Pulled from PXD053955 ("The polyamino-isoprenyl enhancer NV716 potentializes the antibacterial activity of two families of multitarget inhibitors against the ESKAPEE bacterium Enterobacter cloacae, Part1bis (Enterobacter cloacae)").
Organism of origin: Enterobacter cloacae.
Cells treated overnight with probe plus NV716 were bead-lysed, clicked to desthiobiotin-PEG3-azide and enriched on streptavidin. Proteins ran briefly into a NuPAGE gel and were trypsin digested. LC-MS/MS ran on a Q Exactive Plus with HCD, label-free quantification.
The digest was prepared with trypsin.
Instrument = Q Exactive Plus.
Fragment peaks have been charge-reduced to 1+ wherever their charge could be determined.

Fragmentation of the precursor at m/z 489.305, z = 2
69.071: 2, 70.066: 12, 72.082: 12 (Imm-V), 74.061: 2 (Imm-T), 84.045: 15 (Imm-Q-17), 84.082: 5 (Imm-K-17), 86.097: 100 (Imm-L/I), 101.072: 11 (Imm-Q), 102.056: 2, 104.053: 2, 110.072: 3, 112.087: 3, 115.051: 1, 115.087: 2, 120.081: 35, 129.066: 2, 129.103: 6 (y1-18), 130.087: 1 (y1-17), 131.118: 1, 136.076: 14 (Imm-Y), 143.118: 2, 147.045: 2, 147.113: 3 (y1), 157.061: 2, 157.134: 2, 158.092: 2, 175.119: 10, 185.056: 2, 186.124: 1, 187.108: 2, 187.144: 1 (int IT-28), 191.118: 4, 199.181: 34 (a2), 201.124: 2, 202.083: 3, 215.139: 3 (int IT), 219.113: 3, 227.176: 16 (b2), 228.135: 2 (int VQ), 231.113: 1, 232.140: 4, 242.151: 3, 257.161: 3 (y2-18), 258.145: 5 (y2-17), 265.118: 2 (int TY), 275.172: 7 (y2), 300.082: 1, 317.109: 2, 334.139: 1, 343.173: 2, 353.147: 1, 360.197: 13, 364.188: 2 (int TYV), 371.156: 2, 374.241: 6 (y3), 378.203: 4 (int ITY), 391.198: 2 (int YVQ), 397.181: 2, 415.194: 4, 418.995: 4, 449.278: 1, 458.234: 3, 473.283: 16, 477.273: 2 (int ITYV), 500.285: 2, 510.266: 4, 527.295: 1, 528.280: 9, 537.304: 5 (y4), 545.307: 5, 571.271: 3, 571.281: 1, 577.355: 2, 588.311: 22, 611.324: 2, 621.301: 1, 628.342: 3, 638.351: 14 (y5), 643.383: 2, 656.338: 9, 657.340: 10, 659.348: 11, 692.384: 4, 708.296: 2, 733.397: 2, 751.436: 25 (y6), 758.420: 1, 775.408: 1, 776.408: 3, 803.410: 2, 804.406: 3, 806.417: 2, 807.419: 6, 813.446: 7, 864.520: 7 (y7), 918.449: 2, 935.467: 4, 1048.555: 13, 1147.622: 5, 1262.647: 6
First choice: ILITYVQK - very high, 99%
Modifications: none | Monoisotopic mass: 976.5957 Da | Intensity explained: 49% | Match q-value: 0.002 | Protein: DEAD/DEAH box helicase family protein (HWQ14_10605, A0A7H8UE78) | Position in protein: 128-135 | Taxon: Enterobacter cloacae